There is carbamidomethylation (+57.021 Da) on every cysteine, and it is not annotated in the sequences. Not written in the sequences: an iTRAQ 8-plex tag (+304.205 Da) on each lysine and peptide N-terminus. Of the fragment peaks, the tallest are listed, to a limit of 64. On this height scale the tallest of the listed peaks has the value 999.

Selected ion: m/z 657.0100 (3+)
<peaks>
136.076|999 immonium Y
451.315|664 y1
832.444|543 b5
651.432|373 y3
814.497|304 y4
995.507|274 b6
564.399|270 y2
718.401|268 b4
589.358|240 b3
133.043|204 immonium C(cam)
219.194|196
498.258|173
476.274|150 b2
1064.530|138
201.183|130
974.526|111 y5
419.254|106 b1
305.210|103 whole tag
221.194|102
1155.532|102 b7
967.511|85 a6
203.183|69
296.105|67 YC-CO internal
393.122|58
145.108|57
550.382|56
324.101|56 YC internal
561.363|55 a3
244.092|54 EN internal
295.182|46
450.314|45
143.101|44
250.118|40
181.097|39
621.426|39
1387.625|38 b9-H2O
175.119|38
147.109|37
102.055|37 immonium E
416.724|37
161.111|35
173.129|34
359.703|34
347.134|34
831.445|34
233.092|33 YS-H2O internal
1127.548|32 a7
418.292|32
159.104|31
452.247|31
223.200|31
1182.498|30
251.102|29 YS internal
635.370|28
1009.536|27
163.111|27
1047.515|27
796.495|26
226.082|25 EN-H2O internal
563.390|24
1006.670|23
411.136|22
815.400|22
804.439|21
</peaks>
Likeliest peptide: NGLENYCYSLK
Posterior probability: 0.99
Monoisotopic mass: 1968.0236 Da | Precursor error: -7.8 ppm | Intensity explained: 73% | Bonds covered: 10 of 10 | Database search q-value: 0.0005 | Protein match: Protein heat shock protein Hsp70 (HSP70A, B7FQ84) | Residues: 542-552 | Taxon: Phaeodactylum tricornutum | Order not fixed by the main ion series: none

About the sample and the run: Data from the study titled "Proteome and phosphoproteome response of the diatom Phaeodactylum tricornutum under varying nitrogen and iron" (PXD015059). organism=Phaeodactylum tricornutum. Experimental condition: material: cells. Enzyme used for proteolysis: trypsin. The instrument used was LTQ Orbitrap Velos.